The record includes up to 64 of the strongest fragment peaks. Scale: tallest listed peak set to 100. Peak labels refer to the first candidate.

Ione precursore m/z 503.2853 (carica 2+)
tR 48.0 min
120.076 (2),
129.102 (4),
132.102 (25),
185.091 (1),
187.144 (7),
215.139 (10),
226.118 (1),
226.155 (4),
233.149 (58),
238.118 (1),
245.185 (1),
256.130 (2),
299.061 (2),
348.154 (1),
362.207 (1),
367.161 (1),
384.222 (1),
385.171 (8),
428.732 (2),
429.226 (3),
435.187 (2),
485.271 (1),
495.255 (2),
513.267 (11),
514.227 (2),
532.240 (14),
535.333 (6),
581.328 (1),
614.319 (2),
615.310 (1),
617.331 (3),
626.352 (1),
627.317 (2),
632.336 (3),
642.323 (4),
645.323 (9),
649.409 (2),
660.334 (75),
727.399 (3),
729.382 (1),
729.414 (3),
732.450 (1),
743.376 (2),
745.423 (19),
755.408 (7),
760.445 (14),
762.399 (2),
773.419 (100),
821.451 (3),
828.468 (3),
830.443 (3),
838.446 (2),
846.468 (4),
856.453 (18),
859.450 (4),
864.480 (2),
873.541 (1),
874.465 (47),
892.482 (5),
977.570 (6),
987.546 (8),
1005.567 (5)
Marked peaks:
y(1) 132.10
y(2) 233.15
b(2) 226.16
b(4) 384.22
b(5) 513.27
b(6) 660.33
b(7) 773.42
b(8) 874.47
y(2)-H2O 215.14
y(7)-H2O 762.40
y(8)-H2O 859.45
b(5)-H2O 495.26
b(6)-H2O 642.32
b(7)-H2O 755.41
b(8)-H2O 856.45
b(8)-H2O²⁺ 428.73
b(8)-NH3²⁺ 429.23
a(5) 485.27
a(6) 632.34
a(7) 745.42
a(8) 846.47
prec 1005.57
internal PS 185.09
internal PSA-H2O 238.12
internal PSA 256.13
internal AEF 348.15
internal FIT 362.21
internal PSAE 385.17
internal SAEF 435.19
internal PSAEF 532.24
internal PSAEFI 645.32
Rank 1: KPSAEFITL
Conf.: 99%
Could also be: -
Modified residues: none
Formula: C47H76N10O14
Matched intensity: 82%
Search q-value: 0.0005
Order taken from the database: K1-P2, S3-A4

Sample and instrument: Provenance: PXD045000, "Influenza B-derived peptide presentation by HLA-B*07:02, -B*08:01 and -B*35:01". Organism of origin: Homo sapiens. Recorded for this sample: strain: C1R.B*07:02; material: B-lymphoblastoid cells; genotype: transfected with HLA-B*07:02; treatment: uninfected; extract: HLA class I peptides immunopurified with W6/32 antibody; fraction: pool 3. The workflow contained no protease digestion step. Measured on Q Exactive.